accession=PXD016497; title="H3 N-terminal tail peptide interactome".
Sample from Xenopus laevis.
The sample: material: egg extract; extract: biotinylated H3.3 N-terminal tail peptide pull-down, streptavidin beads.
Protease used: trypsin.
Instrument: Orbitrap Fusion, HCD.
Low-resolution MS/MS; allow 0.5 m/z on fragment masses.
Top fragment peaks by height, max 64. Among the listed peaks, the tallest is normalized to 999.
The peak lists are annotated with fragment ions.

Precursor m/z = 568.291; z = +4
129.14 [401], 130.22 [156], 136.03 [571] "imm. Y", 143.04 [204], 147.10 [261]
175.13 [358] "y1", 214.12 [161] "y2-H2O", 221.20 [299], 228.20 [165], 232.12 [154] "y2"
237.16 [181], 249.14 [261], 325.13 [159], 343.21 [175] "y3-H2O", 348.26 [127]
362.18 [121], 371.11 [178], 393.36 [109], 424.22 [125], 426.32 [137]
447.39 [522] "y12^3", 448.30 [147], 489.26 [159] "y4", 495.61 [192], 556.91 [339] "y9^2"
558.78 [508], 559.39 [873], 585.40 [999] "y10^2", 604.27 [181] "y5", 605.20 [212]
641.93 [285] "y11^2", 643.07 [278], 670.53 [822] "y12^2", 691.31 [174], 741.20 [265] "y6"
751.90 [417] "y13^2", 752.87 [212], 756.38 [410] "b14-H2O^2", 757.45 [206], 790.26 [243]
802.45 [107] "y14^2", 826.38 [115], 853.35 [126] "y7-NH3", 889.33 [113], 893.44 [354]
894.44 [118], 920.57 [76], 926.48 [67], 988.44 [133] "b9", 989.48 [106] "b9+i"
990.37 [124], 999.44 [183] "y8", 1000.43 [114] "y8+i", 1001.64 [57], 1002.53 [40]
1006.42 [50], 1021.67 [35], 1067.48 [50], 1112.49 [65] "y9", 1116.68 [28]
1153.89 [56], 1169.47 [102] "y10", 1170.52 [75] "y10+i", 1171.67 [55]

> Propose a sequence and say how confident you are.
DKPLNVTYGIGIEEHDKEGR
Est. probability: 99%
Competing matches: none in contention

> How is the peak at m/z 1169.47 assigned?
The annotation at m/z 1169.47 is y10, which stands for the last 10 residues (GIEEHDKEGR), charge 1+.

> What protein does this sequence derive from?
exodeoxyribonuclease III (XELAEV_18010314mg, A0A974I1U5), residues 169 to 188 (other genes whose proteins hold it: 2).

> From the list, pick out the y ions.
y1, y2, y4, y5, y6, y8, y9, y10, y11, y12, y13 and y14.